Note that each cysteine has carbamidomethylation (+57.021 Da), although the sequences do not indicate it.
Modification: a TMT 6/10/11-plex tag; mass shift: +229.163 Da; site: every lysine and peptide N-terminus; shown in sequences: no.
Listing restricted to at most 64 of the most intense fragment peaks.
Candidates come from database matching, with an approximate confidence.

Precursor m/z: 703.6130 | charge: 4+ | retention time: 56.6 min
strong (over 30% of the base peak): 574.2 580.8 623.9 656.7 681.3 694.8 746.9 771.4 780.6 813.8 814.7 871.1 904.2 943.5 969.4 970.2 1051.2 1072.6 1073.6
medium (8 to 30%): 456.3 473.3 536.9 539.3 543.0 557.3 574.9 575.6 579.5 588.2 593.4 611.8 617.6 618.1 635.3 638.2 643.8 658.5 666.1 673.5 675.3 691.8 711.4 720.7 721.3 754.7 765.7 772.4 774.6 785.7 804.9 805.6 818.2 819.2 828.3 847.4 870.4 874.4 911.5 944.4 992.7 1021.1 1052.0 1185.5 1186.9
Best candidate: IITVDGDEIGEHQGLMYHTLGQR, 0.99
Modifications: only the fixed ones
Formula: C119[13C]4H196N33[15N]O39S
Calculated mass: 2810.4224 Da
Matched intensity: 54%
Protein: tRNA-specific 2-thiouridylase MnmA (mnmA, Q8X735)
Order not shown by the fragments: I1-I2, V4-D5, G10-E11, H12-G14, L20-R23
Explained peaks: 456.3 is b(2), 473.3 is y(4), 539.3 is b(3)-H2O, 557.3 is b(3), 574.2 is y(5), 580.8 is y(15)+++, 623.9 is y(16)+++, 681.3 is y(18)+++, 711.4 is y(6), 720.7 is y(12)++, 746.9 is b(18)+++, 771.4 is b(5), 772.4 is b(5) 13C, 780.6 is b(19)+++, 813.8 is y(14)++, 847.4 is b(14)++, 870.4 is y(15)++, 874.4 is y(7), 904.2 is b(15)++, 943.5 is b(7), 944.4 is b(7) 13C, 969.4 is b(16)++, 992.7 is y(17)++, 1021.1 is y(18)++, 1051.2 is b(17)++, 1072.6 is b(8), 1073.6 is b(8) 13C, 1185.5 is b(9)

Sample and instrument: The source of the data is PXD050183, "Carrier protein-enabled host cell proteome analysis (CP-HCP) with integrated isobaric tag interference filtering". Sample: Escherichia coli. The study tests how a high-abundance recombinant protein (BSA) interferes with quantification of E. coli host cell proteins in TMT-multiplexed carrier-proteome experiments. It compares MS2 and MS3 (SPS with real-time search) acquisition methods and introduces an interference detection channel to flag co-isolation and co-fragmentation. Conditions of this sample: strain: DH5-alpha; material: cell lysate digest; medium: LB broth. The protease used was trypsin. MS/MS on Orbitrap Fusion, fragmentation by CID. Fragment tolerance: 0.5 m/z.